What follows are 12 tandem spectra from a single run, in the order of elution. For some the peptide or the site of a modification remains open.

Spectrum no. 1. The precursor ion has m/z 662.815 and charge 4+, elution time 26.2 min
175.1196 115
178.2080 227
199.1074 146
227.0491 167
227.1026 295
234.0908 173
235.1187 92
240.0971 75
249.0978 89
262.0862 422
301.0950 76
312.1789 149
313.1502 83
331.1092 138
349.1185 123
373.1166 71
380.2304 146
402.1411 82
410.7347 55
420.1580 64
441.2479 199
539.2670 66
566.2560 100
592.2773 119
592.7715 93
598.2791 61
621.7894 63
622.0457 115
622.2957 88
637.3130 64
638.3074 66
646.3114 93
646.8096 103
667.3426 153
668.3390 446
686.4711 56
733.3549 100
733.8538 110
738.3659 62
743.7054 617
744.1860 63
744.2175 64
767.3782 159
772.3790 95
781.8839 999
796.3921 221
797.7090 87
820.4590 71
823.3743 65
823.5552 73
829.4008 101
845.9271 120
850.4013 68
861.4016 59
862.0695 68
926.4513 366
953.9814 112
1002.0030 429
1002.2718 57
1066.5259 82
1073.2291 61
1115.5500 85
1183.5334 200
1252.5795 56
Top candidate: TC[+57.0215]SAPEPSQKPPGKPC[+57.0215]PGPAYEHR
Confidence: 0.99
PTMs: carbamidomethylation on C2 and carbamidomethylation on C16 | From protein: Properdin (CFP, F7CGG5)
Matched peaks: {"175.1196": "y1", "199.1074": "int. PE-CO", "227.1026": "int. PE", "234.0908": "a2", "262.0862": "b2", "312.1789": "y2", "313.1502": "int. PSQ", "331.1092": "b3-H2O", "349.1185": "b3", "380.2304": "int. KPPG", "402.1411": "b4-H2O", "420.1580": "b4", "441.2479": "int. PSQK", "592.2773": "b11(2+)", "637.3130": "int. PPGKPC[+57.0215]", "667.3426": "int. PEPSQK", "668.3390": "y18(3+)", "733.3549": "b14(2+)", "733.8538": "b14(2+)+i", "743.7054": "y20(3+)", "767.3782": "y21(3+)", "772.3790": "y6", "781.8839": "b15(2+)", "796.3921": "y22(3+)", "829.4008": "y7", "845.9271": "y15(2+)", "926.4513": "y8", "1002.0030": "y18(2+)", "1066.5259": "y19(2+)", "1183.5334": "b11"}

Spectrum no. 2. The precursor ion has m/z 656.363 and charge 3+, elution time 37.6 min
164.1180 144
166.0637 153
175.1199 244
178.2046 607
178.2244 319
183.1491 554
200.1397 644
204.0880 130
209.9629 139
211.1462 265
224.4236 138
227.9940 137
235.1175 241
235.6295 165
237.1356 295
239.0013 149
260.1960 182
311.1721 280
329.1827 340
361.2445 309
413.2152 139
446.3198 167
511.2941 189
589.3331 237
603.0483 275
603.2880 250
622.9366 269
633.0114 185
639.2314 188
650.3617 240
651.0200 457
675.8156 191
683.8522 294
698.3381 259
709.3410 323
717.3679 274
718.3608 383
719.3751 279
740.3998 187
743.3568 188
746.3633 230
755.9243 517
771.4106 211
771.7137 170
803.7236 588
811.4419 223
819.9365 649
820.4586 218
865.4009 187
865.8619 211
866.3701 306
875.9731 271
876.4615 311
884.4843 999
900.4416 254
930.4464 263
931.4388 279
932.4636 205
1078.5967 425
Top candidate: AKEQYAVVGHSSHIVTLK
Confidence: 0.90
PTMs: none
Matched peaks: {"200.1397": "b2", "260.1960": "y2", "311.1721": "b3-H2O", "329.1827": "b3", "361.2445": "y3", "511.2941": "y9(2+)", "589.3331": "y11(2+)", "603.2880": "b5-NH3", "650.3617": "precursor-H2O(3+)", "755.9243": "y14(2+)", "811.4419": "y15-NH3(2+)", "875.9731": "y16-NH3(2+)", "884.4843": "y16(2+)", "1078.5967": "y10"}

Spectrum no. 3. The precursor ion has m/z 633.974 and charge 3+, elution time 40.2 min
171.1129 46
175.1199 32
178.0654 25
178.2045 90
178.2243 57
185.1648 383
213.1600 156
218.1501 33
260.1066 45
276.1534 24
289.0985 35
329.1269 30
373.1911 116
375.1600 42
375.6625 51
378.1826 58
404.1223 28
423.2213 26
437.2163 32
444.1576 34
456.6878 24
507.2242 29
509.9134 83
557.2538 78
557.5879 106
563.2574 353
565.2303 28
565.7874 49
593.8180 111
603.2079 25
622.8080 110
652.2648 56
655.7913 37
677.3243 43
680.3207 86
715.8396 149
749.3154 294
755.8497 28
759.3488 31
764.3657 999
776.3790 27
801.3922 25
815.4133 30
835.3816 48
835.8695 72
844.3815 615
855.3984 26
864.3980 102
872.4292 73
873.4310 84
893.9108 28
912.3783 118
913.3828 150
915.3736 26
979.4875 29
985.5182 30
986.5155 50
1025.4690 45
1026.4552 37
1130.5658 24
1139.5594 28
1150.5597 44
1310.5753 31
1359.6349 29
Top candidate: LVC[+57.0215]PADNPRAEGLEC[+57.0215]AK
Confidence: 0.99
PTMs: carbamidomethylation on C3 and carbamidomethylation on C15 | From protein: von Willebrand factor (VWF, A0A1D5R0L5)
Matched peaks: {"185.1648": "a2", "213.1600": "b2", "218.1501": "y2", "260.1066": "int. VC[+57.0215]", "329.1269": "int. C[+57.0215]PA", "373.1911": "b3", "378.1826": "y3", "444.1576": "int. C[+57.0215]PAD", "507.2242": "y4", "509.9134": "y14(3+)", "563.2574": "y15(3+)", "565.7874": "y10(2+)", "622.8080": "y11(2+)", "677.3243": "y6", "680.3207": "y12(2+)", "715.8396": "y13(2+)", "755.8497": "y14-NH3(2+)", "764.3657": "y14(2+)", "835.3816": "y15-H2O(2+)", "835.8695": "y15-NH3(2+)", "844.3815": "y15(2+)", "893.9108": "y16(2+)", "1130.5658": "y10", "1359.6349": "y12"}
Probable second peptide in the scan: AVC[+57.0215]QDGKLIYPSC[+57.0215]EEK, 3+, precursor 632.97. Ions: b2 171.1129, y2 276.1534, y4 565.2303, y5 652.2648, y6 749.3154, b7 759.3488, b8 872.4292, y7 912.3783, b9 985.5182, y8 1025.4690

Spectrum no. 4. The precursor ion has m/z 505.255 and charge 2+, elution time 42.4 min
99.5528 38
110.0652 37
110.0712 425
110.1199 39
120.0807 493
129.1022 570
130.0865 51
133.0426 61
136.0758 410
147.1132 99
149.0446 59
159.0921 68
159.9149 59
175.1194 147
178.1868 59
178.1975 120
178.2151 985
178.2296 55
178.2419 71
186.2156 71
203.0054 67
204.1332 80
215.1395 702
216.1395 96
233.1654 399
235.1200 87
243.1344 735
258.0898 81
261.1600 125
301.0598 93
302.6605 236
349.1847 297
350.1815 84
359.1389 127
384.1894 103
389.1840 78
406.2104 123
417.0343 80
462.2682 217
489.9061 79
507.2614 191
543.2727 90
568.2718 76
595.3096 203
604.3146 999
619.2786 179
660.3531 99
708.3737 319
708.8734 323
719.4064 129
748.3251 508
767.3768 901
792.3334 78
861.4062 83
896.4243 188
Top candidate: LEYPTC[+57.0215]VK
Confidence: 0.99
PTMs: carbamidomethylation on C6
Matched peaks: {"129.1022": "y1-H2O", "130.0865": "y1-NH3", "133.0426": "immonium C(cam)", "136.0758": "immonium Y", "147.1132": "y1", "215.1395": "a2", "243.1344": "b2", "302.6605": "y5(2+)", "359.1389": "int. PTC[+57.0215]", "384.1894": "y6(2+)", "389.1840": "y3-NH3", "406.2104": "y3", "507.2614": "y4", "604.3146": "y5", "767.3768": "y6", "896.4243": "y7"}

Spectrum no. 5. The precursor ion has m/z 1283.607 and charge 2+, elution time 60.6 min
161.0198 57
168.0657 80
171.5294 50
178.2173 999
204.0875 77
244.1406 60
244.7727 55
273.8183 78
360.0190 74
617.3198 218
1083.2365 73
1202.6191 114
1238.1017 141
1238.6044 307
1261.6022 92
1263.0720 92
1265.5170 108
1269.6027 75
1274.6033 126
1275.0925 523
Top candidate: SRLLATLC[+57.0215]SAEVC[+57.0215]QC[+57.0215]AEGKC[+57.0215]PR
Confidence: 0.60
Matched peaks: {"244.1406": "b2", "617.3198": "y5", "1202.6191": "b11", "1265.5170": "y10", "1274.6033": "precursor-H2O(2+)", "1275.0925": "precursor-NH3(2+)"}

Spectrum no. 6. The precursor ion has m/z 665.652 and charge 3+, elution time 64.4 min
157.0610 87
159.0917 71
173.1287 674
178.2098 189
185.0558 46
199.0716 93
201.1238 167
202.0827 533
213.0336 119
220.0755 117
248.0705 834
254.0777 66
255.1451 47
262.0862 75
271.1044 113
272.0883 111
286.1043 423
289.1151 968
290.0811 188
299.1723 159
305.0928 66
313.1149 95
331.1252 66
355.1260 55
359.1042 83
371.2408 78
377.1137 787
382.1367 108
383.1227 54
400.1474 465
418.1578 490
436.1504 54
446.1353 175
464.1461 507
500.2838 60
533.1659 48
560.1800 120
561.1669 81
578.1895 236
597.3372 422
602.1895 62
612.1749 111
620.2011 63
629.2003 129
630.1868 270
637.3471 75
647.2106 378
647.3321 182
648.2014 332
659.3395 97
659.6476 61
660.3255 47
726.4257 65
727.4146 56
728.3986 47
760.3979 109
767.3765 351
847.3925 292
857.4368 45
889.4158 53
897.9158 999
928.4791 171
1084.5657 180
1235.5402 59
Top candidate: SITC[+57.0215]SENRTWYPEVPR
Confidence: 0.99
PTMs: carbamidomethylation on C4
Matched peaks: {"159.0917": "immonium W", "173.1287": "a2", "201.1238": "b2", "255.1451": "y2-NH3", "299.1723": "y5(2+)", "313.1149": "int. SEN-H2O", "331.1252": "int. SEN", "359.1042": "int. C[+57.0215]SE-H2O", "371.2408": "y3", "377.1137": "int. C[+57.0215]SE", "500.2838": "y4", "597.3372": "y5", "659.3395": "y10(2+)", "659.6476": "precursor-H2O(3+)", "760.3979": "y6", "767.3765": "y12(2+)", "847.3925": "y13(2+)", "897.9158": "y14(2+)", "1235.5402": "b10"}
Probable second peptide in the scan: SC[+57.0215]GVAEYGVYVK, 2+, precursor 666.32. Ions: b2 248.0705, b3 305.0928, y6 728.3986, y7 857.4368, y8 928.4791, y10 1084.5657

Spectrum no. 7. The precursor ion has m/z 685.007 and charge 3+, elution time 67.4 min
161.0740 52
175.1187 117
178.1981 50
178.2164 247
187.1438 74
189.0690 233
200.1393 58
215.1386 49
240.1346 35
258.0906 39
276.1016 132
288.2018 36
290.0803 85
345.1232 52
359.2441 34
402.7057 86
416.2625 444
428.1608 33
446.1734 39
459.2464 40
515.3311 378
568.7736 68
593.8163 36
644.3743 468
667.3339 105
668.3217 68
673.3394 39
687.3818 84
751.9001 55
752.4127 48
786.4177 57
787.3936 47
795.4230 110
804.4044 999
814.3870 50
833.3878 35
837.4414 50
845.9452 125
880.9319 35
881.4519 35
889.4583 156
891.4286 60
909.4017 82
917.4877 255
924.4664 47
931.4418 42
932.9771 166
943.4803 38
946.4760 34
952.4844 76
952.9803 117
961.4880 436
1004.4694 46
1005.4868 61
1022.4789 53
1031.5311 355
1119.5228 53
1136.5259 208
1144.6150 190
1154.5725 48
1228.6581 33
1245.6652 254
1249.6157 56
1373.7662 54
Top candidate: MGSSTSEKTLNIC[+57.0215]EVGAIR
Confidence: 0.99
PTMs: carbamidomethylation on C13
Matched peaks: {"161.0740": "a2", "175.1187": "y1", "187.1438": "int. TL-CO", "189.0690": "b2", "215.1386": "int. TL", "258.0906": "b3-H2O", "276.1016": "b3", "288.2018": "y2", "290.0803": "int. C[+57.0215]E", "345.1232": "b4-H2O", "359.2441": "y3", "402.7057": "y7(2+)", "416.2625": "y4", "446.1734": "b5-H2O", "459.2464": "y8(2+)", "515.3311": "y5", "568.7736": "b11(2+)", "644.3743": "y6", "687.3818": "y12(2+)", "751.9001": "y13(2+)", "786.4177": "y14-H2O(2+)", "795.4230": "y14(2+)", "804.4044": "y7", "845.9452": "y15(2+)", "889.4583": "y16(2+)", "909.4017": "b9", "917.4877": "y8", "924.4664": "y17-NH3(2+)", "931.4418": "b18-NH3(2+)", "932.9771": "y17(2+)", "952.4844": "y18-H2O(2+)", "952.9803": "y18-NH3(2+)", "961.4880": "y18(2+)", "1004.4694": "b10-H2O", "1022.4789": "b10", "1031.5311": "y9", "1136.5259": "b11", "1144.6150": "y10", "1245.6652": "y11", "1249.6157": "b12", "1373.7662": "y12"}

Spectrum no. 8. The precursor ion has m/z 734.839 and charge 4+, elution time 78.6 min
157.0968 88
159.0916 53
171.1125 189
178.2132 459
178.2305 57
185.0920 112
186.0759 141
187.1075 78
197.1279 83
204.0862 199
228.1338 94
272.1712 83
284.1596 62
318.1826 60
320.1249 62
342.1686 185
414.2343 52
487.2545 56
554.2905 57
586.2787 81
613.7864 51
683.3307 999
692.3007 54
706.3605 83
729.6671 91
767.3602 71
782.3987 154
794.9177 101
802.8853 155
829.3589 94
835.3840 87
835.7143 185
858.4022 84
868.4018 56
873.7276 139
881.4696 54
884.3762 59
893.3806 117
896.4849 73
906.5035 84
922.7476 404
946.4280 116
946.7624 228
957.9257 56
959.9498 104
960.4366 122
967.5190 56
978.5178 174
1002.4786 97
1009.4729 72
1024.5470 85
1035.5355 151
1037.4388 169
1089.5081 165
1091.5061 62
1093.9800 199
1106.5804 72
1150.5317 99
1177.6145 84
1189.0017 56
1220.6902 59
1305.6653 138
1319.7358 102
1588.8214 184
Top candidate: VAFDGFILC[+57.0215]KEGEDEHSQC[+57.0215]LNSQPR
Confidence: 0.99
PTMs: carbamidomethylation on C9 and carbamidomethylation on C19 | From protein: Leukocyte immunoglobulin like receptor A3 (LILRA4, A0A5F8AHR3)
Matched peaks: {"171.1125": "b2", "272.1712": "y2", "318.1826": "b3", "320.1249": "int. FDG", "487.2545": "y4", "613.7864": "y10(2+)", "729.6671": "y18(3+)", "767.3602": "y19(3+)", "835.3840": "y21(3+)", "835.7143": "y21(3+)+i", "873.7276": "y22(3+)", "884.3762": "y15-H2O(2+)", "893.3806": "y15(2+)", "922.7476": "y23(3+)", "946.4280": "y24(3+)", "946.7624": "y24(3+)+i", "1002.4786": "y8", "1037.4388": "y17(2+)", "1089.5081": "y9", "1093.9800": "y18(2+)", "1150.5317": "y19(2+)"}

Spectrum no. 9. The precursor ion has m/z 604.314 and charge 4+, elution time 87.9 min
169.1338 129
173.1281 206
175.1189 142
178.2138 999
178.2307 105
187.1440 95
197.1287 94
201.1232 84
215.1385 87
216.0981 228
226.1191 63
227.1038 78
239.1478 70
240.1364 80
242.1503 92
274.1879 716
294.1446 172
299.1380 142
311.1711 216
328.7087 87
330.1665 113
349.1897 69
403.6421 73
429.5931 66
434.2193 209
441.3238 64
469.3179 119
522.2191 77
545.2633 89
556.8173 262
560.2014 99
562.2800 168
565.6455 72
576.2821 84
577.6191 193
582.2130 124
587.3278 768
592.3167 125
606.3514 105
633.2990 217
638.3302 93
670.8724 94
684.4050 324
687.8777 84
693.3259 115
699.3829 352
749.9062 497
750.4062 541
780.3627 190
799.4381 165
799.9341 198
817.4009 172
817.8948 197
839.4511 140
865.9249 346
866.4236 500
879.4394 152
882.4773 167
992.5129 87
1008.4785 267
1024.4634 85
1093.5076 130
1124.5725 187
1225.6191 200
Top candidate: SQLQKVPPEWKALTDMQQMR
Confidence: 0.90
PTMs: none
Matched peaks: {"175.1189": "y1", "216.0981": "b2", "311.1711": "b3-H2O", "434.2193": "y3", "545.2633": "y13(3+)", "562.2800": "y4", "577.6191": "y14(3+)", "684.4050": "b6", "687.8777": "b12-H2O(2+)", "693.3259": "y5", "817.4009": "y13(2+)", "865.9249": "y14(2+)", "866.4236": "y14(2+)+i", "1093.5076": "y9"}

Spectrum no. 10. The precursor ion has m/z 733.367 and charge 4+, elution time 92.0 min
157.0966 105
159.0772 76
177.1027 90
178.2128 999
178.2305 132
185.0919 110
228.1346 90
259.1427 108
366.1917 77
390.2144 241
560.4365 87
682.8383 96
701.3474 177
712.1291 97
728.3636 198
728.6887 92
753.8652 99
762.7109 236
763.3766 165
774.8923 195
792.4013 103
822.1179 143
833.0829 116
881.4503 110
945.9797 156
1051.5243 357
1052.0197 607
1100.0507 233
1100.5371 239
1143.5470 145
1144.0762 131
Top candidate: GFGGVQVSPPNENVAIHNPSRPWWER
Confidence: 0.90
PTMs: none
Matched peaks: {"177.1027": "a2", "682.8383": "y10(2+)", "701.3474": "y17(3+)", "762.7109": "y19(3+)", "774.8923": "y12(2+)", "881.4503": "y14(2+)", "945.9797": "y15(2+)", "1051.5243": "y17(2+)", "1052.0197": "y17(2+)+i", "1100.0507": "y18(2+)", "1143.5470": "y19(2+)"}

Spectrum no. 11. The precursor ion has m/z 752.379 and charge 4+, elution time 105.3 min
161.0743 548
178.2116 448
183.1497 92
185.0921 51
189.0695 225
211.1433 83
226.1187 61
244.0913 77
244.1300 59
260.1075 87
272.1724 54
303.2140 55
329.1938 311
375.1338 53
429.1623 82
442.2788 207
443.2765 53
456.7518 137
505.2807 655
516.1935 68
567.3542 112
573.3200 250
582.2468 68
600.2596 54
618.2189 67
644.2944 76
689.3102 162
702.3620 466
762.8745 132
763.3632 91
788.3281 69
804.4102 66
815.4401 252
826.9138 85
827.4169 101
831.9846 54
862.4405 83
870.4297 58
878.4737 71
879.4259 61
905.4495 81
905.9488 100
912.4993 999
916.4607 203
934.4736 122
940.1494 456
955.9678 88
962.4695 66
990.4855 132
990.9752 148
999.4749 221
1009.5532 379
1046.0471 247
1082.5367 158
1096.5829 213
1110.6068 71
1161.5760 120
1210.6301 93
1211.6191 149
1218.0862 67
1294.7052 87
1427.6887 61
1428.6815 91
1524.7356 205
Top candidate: GMADQDGLKPIIDKPSEDSPPLEMLGPR
Confidence: 0.99
PTMs: none | From protein: Inter-alpha-trypsin inhibitor heavy chain H1 (ITIH1, F7GAT9)
Matched peaks: {"161.0743": "a2", "183.1497": "int. PI-CO", "185.0921": "int. PS", "189.0695": "b2", "211.1433": "int. PI", "244.0913": "int. DQ", "244.1300": "int. DK", "260.1075": "b3", "272.1724": "y2", "329.1938": "y3", "375.1338": "b4", "429.1623": "int. PSED", "442.2788": "y4", "456.7518": "y8(2+)", "505.2807": "y9(2+)", "516.1935": "int. PSEDS", "567.3542": "int. PIIDK", "573.3200": "y5", "618.2189": "b6", "702.3620": "y6", "762.8745": "y14(2+)", "788.3281": "b8", "815.4401": "y7", "826.9138": "y15(2+)", "827.4169": "y15(2+)+i", "912.4993": "y8", "940.1494": "y26(3+)", "955.9678": "b18(2+)", "990.4855": "b19-H2O(2+)", "990.9752": "b19-NH3(2+)", "999.4749": "b19(2+)", "1009.5532": "y9", "1046.0471": "y19(2+)", "1096.5829": "y10", "1211.6191": "y11", "1427.6887": "y13", "1428.6815": "y13+i", "1524.7356": "y14"}

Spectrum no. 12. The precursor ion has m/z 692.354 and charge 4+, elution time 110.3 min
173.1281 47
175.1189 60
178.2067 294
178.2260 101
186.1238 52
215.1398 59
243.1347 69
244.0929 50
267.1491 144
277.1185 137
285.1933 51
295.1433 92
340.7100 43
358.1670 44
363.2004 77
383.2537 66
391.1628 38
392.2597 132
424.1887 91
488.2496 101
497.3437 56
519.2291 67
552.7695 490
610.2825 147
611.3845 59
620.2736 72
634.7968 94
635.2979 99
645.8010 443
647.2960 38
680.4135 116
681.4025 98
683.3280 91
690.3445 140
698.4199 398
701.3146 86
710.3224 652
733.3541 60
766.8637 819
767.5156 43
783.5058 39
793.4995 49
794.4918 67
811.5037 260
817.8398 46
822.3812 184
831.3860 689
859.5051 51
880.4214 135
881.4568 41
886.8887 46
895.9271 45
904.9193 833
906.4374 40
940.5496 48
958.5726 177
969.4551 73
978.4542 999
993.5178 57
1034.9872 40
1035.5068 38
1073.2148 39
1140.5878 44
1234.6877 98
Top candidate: VGKVLNSIFFELEADEREPTESTR
Confidence: 0.99
PTMs: none | From protein: Angiotensinogen (AGT, G7MFR4)
Matched peaks: {"175.1189": "y1", "186.1238": "int. GK", "215.1398": "int. EL-CO", "243.1347": "int. EL", "267.1491": "int. FF-CO", "277.1185": "int. FE", "285.1933": "b3", "295.1433": "int. FF", "340.7100": "b7-H2O(2+)", "363.2004": "y3", "424.1887": "int. FFE", "488.2496": "y8(2+)", "497.3437": "b5", "552.7695": "y9(2+)", "610.2825": "y10(2+)", "611.3845": "b6", "645.8010": "y11(2+)", "680.4135": "b7-H2O", "690.3445": "y6", "698.4199": "b7", "701.3146": "y12-H2O(2+)", "710.3224": "y12(2+)", "766.8637": "y13(2+)", "783.5058": "a8", "793.4995": "b8-H2O", "811.5037": "b8", "822.3812": "y14-H2O(2+)", "831.3860": "y14(2+)", "904.9193": "y15(2+)", "958.5726": "b9", "969.4551": "y16-H2O(2+)", "978.4542": "y16(2+)", "1034.9872": "y17(2+)", "1234.6877": "b11"}

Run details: Sample source (organism): Macaca mulatta. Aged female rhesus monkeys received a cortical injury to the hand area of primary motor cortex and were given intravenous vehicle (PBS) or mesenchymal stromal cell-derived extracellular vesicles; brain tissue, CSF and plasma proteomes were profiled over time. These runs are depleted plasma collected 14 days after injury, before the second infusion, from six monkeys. Conditions of this sample: material: depleted plasma; health: cortical injury of primary motor cortex; time: 14 days after injury (before second infusion). The protease used was trypsin. Instrument used: Orbitrap Fusion Lumos. Fragmentation used: HCD.